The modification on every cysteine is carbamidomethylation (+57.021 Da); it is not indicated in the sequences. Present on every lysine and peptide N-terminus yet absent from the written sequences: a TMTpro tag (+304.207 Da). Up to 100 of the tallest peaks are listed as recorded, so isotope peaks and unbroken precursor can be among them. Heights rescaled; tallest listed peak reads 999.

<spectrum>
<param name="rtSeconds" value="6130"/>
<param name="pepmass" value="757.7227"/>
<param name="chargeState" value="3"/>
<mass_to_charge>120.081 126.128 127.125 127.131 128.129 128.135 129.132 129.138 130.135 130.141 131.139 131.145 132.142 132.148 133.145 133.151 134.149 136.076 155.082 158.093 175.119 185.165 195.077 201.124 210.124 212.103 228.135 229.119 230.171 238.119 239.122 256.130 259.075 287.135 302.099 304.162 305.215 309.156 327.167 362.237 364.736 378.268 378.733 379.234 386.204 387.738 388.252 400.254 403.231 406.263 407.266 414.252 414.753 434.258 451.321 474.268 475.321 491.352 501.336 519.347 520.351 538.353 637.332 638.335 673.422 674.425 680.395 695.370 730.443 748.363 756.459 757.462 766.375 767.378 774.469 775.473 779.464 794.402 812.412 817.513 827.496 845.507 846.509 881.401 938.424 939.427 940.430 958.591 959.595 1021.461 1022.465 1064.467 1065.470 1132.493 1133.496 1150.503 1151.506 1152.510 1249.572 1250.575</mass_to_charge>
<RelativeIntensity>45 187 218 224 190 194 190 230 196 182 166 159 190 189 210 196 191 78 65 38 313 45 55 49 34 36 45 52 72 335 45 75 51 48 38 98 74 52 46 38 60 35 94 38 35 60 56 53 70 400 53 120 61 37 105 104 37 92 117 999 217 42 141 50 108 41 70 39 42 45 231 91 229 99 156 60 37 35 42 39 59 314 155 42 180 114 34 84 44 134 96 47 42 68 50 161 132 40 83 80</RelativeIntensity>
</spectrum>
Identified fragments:
- 175.12: y1
- 304.16: y2
- 403.23: y3
- 474.27: y4
- 637.33: y5
- 766.38: y6
- 881.40: y7
- 938.42: y8
- 406.26: b1
- 519.35: b2
- 673.42: b4
- 774.47: b5
- 845.51: b6
- 958.59: b7
- 158.09: y1-NH3
- 287.14: y2-NH3
- 386.20: y3-NH3
- 748.36: y6-H2O
- 1021.46: y9-CH4SO
- 1150.50: y10-CH4SO
- 1249.57: y11-CH4SO
- 501.34: b2-H2O
- 827.50: b6-H2O
- 378.27: a1
- 491.35: a2
- 817.51: a6
- 155.08: internal PG
- 201.12: internal VE-CO
- 229.12: internal VE
- 238.12: internal PGT-H2O
- 256.13: internal PGT
- 302.10: internal GDE
- 327.17: internal PGTA
- 136.08: immonium Y
- 305.22: intact tag
- 126.13: reporter ion
- 127.13: reporter ion
- 127.13: reporter ion
- 128.13: reporter ion
- 128.14: reporter ion
- 129.13: reporter ion
- 129.14: reporter ion
- 130.14: reporter ion
- 130.14: reporter ion
- 131.14: reporter ion
- 131.15: reporter ion
- 132.14: reporter ion
- 132.15: reporter ion
- 133.15: reporter ion
- 133.15: reporter ion
- 134.15: reporter ion
- 239.12: internal PGT-H2O 13C
- 407.27: b1 13C
- 520.35: b2 13C
- 638.34: y5 13C
- 674.43: b4 13C
- 767.38: y6 13C
- 775.47: b5 13C
- 846.51: b6 13C
- 939.43: y8 13C
- 940.43: y8 13C2
- 959.60: b7 13C
- 1022.47: y9-CH4SO 13C
- 1151.51: y10-CH4SO 13C
- 1152.51: y10-CH4SO 13C2
- 1250.58: y11-CH4SO 13C
Match: TIPGTALVEM(ox)GDEYAVER
Estimated probability: 0.99
Elemental formula: C92[13C]7H160N22[15N]2O34S; Calculated monoisotopic mass: 2270.1425 Da; Error: +1.7 ppm; Explained intensity: 82%; Precursor neutral mass: 2270.146 Da; Order not shown by the fragments: P3-G4, V8-M10

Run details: Species sampled: Rattus norvegicus. Recorded for this sample: material: whole brain. Digestion of the proteins employed trypsin. The spectra come from Orbitrap Fusion, and fragmentation was by HCD.